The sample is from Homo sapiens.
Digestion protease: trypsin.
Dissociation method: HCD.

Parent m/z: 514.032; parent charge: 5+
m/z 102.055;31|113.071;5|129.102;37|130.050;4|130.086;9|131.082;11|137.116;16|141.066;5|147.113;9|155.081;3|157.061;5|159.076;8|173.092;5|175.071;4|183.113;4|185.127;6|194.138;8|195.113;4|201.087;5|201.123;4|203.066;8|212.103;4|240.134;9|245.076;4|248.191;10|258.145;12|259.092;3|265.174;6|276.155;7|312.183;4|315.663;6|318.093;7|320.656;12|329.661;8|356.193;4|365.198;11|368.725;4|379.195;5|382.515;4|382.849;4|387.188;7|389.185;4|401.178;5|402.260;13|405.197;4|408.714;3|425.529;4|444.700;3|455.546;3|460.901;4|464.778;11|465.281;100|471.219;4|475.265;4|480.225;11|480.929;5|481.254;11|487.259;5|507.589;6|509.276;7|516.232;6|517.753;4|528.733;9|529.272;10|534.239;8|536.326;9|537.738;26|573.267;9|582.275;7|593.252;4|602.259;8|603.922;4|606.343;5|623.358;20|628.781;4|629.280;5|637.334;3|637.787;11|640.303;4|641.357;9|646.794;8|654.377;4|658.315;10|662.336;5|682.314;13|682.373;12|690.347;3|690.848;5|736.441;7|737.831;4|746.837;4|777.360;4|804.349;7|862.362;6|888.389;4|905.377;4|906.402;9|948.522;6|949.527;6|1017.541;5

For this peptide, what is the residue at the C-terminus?
Lysine [K].

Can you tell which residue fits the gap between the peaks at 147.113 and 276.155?
The gap amounts to 129.042; the matching residue is glutamate (E) at residue mass 129.043.

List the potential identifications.
ERDKEVSDDEAEEKEDKEEEK (0.99)

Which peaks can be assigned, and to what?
{"y(1)": 147.113, "y(2)": 276.155, "y(3)": 405.197, "y(4)": 534.239, "y(5)": 662.336, "y(6)": 777.360, "y(6)²⁺": 389.185, "y(7)": 906.402, "y(8)²⁺": 517.753, "y(9)²⁺": 582.275, "y(10)²⁺": 646.794, "y(11)²⁺": 682.314, "y(12)²⁺": 746.837, "y(13)²⁺": 804.349, "y(15)²⁺": 905.377, "y(15)³⁺": 603.922, "b(3)": 401.178, "b(4)": 529.272, "b(5)": 658.315, "b(5)²⁺": 329.661, "b(6)²⁺": 379.195, "b(8)²⁺": 480.225, "b(9)²⁺": 537.738, "b(10)²⁺": 602.259, "y(1)-H2O": 129.102, "y(1)-NH3": 130.086, "y(2)-H2O": 258.145, "y(3)-H2O": 387.188, "y(4)-H2O": 516.232, "y(7)-H2O": 888.389, "y(7)-H2O²⁺": 444.700, "y(9)-H2O²⁺": 573.267, "y(12)-H2O²⁺": 737.831, "b(5)-H2O": 640.303, "b(5)-H2O²⁺": 320.656, "b(8)-H2O²⁺": 471.219, "b(9)-H2O²⁺": 528.733, "b(10)-H2O²⁺": 593.252, "a(1)": 102.055, "internal-SDD": 318.093}

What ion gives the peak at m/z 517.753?
For m/z 517.753, the assignment is y(8)²⁺: the last 8 residues (KEDKEEEK), charge 2+.